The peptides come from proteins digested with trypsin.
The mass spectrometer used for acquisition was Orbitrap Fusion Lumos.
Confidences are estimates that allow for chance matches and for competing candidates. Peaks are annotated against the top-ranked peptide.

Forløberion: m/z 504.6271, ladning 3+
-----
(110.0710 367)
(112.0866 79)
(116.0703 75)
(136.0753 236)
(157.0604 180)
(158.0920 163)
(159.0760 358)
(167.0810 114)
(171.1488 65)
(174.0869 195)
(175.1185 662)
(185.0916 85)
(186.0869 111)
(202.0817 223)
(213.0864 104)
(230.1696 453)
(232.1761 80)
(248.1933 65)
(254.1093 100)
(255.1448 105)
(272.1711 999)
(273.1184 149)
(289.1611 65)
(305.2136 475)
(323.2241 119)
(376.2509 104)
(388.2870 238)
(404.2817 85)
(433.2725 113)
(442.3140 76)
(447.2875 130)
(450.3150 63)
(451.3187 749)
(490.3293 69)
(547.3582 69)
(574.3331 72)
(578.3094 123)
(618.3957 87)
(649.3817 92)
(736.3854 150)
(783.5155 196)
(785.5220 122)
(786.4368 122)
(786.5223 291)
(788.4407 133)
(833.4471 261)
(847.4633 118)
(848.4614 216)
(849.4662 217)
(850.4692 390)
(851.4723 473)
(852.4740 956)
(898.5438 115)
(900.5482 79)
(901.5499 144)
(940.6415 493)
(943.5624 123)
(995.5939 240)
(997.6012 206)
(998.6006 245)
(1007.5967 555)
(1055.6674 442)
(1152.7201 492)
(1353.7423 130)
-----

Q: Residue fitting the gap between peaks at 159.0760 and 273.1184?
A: The gap is 114.0424, which matches asparagine (N), residue mass 114.0429.

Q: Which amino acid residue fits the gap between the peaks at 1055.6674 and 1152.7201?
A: The observed gap, 97.0527, agrees with the residue mass of proline (P), 97.0528.

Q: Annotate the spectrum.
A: 451.3187: y1, 442.3140: y2(2+), 940.6415: y3, 1055.6674: y4, 1152.7201: y5, 159.0760: b2, 273.1184: b3, 305.2136: cleaved tag

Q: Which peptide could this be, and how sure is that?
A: SANSPDGK(+304.21)K(+304.21)
Probability correct: 99%

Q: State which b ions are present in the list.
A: b2 and b3.

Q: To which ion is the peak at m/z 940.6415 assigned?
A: What appears at m/z 940.6415 is y3, namely the last 3 residues (GKK), charge 1+.

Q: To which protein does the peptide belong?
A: Elongation factor 2 (Eef2, P58252), residues 276 to 284.